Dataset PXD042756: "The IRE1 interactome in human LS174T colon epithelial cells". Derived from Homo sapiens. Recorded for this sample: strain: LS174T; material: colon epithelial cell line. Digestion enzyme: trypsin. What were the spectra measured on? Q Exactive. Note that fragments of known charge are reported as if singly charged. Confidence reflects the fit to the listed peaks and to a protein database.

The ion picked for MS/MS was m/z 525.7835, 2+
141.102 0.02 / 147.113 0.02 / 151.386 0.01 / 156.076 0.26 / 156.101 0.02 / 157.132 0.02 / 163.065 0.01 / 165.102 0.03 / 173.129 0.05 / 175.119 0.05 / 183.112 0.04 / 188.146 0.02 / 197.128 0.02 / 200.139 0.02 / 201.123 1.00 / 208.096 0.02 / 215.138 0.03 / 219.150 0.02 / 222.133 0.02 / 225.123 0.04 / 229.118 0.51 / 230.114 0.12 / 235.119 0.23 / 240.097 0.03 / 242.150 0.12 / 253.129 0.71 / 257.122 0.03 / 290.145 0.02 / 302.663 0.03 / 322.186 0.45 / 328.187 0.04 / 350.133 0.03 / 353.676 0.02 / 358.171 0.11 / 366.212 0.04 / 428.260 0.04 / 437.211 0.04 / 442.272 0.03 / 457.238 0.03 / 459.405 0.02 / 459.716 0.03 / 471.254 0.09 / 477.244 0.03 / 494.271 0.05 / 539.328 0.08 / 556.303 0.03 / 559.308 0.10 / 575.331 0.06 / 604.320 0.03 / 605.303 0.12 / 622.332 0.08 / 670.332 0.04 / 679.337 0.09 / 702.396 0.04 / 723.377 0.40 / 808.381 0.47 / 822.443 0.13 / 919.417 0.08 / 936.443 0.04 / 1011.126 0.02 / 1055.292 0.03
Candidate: DLVTQQLPH (high, 99%)
Calculated mass: 1049.5506 Da; Error: +1.8 ppm; Intensity explained: 64%; Bond coverage: 7 of 8; Protein: Protein S100-A14 (S100A14, Q9HCY8); Location: 48-56; Cleavage: one end was not made by the enzyme; Order not fixed by the main ion series: D1-L2
Identified fragments: [(156.08, "y1"), (201.12, "a2"), (229.12, "b2"), (230.11, "internal TQ"), (235.12, "y2-H2O"), (242.15, "internal QL"), (253.13, "y2"), (257.12, "internal QQ"), (328.19, "b3"), (353.68, "y6-NH3++"), (358.17, "internal TQQ"), (366.21, "y3"), (457.24, "internal VTQQ"), (471.25, "internal TQQL"), (477.24, "y4-NH3"), (494.27, "y4"), (605.30, "y5-NH3"), (622.33, "y5"), (723.38, "y6"), (822.44, "y7")]